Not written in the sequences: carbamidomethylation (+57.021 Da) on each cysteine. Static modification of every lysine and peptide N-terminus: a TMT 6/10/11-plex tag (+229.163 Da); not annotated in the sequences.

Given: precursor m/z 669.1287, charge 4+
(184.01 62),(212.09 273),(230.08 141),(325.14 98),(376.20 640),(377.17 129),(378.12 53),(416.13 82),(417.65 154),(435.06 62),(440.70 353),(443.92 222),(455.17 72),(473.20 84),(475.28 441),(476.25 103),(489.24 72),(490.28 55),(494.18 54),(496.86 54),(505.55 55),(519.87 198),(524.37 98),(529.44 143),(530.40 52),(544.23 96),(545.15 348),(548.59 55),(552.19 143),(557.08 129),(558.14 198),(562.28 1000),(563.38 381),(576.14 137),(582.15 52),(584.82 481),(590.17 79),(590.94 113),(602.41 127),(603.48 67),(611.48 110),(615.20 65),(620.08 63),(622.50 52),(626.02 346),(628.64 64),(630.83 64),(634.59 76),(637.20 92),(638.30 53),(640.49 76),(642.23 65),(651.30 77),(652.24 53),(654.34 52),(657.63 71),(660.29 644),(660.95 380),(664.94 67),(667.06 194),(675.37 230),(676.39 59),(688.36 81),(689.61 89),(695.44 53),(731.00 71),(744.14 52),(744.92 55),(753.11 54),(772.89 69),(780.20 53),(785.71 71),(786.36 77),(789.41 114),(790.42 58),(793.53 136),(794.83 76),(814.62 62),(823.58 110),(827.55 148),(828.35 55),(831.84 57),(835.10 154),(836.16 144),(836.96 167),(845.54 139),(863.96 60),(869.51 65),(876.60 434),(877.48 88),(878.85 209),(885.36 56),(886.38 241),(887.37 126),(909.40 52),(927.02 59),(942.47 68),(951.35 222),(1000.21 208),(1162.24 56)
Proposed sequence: TKPPRPDS[Phospho]PATTPNISVK 0.98
Modifications: phosphorylation on S8 | Calculated mass: 2672.4871 Da | Mass error: -0.5 ppm | Bond coverage: 11 of 17 | Protein match: ETS-related transcription factor Elf-1 (ELF1, P32519) | Location: 180-197 | Protein's organism: Homo sapiens | Neutral mass: 2672.486 Da
Peak assignments: y1 376.20 | y1 isotope 377.17 | y6++ 443.92 | y2 475.28 | y2 isotope 476.25 | y7++ 494.18 | b5++ 519.87 | b10+++ 529.44 | y3 562.28 | y3 isotope 563.38 | b7++ 626.02 | b8-H3PO4++ or a2 660.29 | b14+++ 667.06 | y4 675.37 | y4 isotope 676.39 | b2 688.36 | y5 789.41 | y5 isotope 790.42 | b10++ 793.53 | b11-H3PO4++ 794.83 | b11-H2O++ 835.10 | b12-H3PO4++ 845.54 | b14++ 1000.21

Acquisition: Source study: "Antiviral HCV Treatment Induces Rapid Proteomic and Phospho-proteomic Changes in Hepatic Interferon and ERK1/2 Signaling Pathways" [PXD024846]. Biological source: Homo sapiens. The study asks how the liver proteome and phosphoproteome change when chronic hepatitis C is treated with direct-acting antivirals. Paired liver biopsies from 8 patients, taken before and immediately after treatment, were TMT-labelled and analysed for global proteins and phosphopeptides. Sample details: material: liver biopsy; clinical group: chronic hepatitis C virus infection; treatment: before and after direct-acting antiviral therapy mixed in TMT plex. Which instrument? Orbitrap Fusion. Fragment tolerance: 0.5 m/z.